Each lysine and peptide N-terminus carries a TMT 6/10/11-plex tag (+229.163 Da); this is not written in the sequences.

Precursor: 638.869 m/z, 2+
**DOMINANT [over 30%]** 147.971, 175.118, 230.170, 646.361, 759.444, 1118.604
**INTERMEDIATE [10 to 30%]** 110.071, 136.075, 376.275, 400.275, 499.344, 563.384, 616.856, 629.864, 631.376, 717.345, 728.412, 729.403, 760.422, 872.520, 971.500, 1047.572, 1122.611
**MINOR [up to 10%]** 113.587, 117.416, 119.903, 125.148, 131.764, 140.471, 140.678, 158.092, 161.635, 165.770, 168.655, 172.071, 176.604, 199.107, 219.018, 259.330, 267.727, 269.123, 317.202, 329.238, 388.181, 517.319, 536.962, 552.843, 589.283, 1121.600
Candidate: STVELLTER
Chance of being right: 99%
Also possible: none
Modifications: only the fixed ones
Matched intensity: 37%
Protein match: Cingulin (CGN, A7YH32)
Residues: 977-985
Measured neutral mass: 1275.723 Da
Ions assigned: y1-NH3 = 158.092; y1 = 175.118; tag ion = 230.170; b1 = 317.202; y3-NH3 = 388.181; b3 = 517.319; p-H2O++ = 629.864; y5 = 631.376; b4 = 646.361; b5 = 759.444; y6 = 760.422; b6 = 872.520

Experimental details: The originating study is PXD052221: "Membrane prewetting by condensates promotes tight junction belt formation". The origin of the sample is Canis lupus familiaris. Sample conditions: strain: MDCK-II. Digestion was done with trypsin. Analysis was carried out on Orbitrap Fusion Lumos.